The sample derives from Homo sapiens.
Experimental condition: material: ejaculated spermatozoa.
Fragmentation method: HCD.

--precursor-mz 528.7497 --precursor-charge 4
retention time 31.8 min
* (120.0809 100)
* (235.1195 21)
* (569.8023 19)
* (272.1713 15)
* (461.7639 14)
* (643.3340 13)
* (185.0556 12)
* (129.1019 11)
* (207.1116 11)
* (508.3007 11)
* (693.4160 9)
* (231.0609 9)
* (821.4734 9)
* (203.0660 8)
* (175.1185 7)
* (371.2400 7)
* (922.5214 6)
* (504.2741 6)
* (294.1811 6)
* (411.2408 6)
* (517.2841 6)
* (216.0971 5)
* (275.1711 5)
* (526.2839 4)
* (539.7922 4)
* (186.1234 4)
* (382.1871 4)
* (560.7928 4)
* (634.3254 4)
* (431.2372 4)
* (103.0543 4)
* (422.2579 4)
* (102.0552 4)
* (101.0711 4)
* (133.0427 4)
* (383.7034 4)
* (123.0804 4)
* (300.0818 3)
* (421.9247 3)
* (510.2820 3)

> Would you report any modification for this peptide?
None to report.

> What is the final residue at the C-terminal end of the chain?
Arginine, symbol R.

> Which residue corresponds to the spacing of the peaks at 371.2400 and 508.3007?
Gap of 137.0607 observed, consistent with residue mass 137.0589 for histidine (H).

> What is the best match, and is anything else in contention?
DDSFNTFFSETGAGKHVPR
Match confidence: 99%
Other possibilities: none in contention

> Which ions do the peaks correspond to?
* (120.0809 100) imm(F)
* (235.1195 21) n/a
* (569.8023 19) y11++
* (272.1713 15) y2
* (461.7639 14) y9++
* (643.3340 13) y12++
* (185.0556 12) n/a
* (129.1019 11) n/a
* (207.1116 11) n/a
* (508.3007 11) y4
* (693.4160 9) y6
* (231.0609 9) b2
* (821.4734 9) y8
* (203.0660 8) a2
* (175.1185 7) y1
* (371.2400 7) y3
* (922.5214 6) y9
* (504.2741 6) n/a
* (294.1811 6) n/a
* (411.2408 6) y8++
* (517.2841 6) y10-H2O++
* (216.0971 5) int NT
* (275.1711 5) n/a
* (526.2839 4) y10++
* (539.7922 4) n/a
* (186.1234 4) y3++
* (382.1871 4) n/a
* (560.7928 4) y11-H2O++
* (634.3254 4) y12-H2O++
* (431.2372 4) n/a
* (103.0543 4) n/a
* (422.2579 4) n/a
* (102.0552 4) imm(E)
* (101.0711 4) n/a
* (133.0427 4) n/a
* (383.7034 4) n/a
* (123.0804 4) n/a
* (300.0818 3) b3-H2O
* (421.9247 3) n/a
* (510.2820 3) n/a

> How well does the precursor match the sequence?
Calculated m/z: 528.7500; error: -0.5 ppm.

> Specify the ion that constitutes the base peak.
At m/z 120.0809: imm(F), corresponding to the immonium ion of phenylalanine.